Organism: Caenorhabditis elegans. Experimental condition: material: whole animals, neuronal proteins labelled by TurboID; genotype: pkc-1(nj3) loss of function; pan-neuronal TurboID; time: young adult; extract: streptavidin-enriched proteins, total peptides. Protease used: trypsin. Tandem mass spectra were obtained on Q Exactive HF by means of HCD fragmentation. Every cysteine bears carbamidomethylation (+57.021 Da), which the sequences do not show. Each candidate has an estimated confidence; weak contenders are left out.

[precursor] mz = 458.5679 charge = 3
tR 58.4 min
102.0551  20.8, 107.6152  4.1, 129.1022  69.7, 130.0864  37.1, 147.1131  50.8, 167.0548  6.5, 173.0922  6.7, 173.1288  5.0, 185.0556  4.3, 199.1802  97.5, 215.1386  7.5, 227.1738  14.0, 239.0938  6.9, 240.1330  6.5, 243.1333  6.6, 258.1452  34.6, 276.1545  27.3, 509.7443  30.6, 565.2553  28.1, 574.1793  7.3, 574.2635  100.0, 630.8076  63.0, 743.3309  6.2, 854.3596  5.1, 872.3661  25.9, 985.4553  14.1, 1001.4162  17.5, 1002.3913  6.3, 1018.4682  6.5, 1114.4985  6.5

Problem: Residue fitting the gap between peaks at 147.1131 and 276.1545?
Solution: The gap comes to 129.0414. The residue that fits is glutamate (E), residue mass 129.0426.

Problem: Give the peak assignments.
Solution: 147.1131: y1 +K, 276.1545: y2 +E, 1018.4682: y8, 509.7443: y8++, 574.2635: y9++ +E, 630.8076: y10++ +I, 227.1738: b2 +II, 129.1022: y1-H2O, 130.0864: y1-NH3, 258.1452: y2-H2O, 565.2553: y9-H2O++, 199.1802: a2, 215.1386: internal-IE-CO, 243.1333: internal-IE, 102.0551: imm E

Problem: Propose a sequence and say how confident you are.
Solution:
#1 IIEAQREEEEK 99%

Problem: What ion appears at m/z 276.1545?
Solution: m/z 276.1545 = y2; the last 2 residues (EK), charge 1+.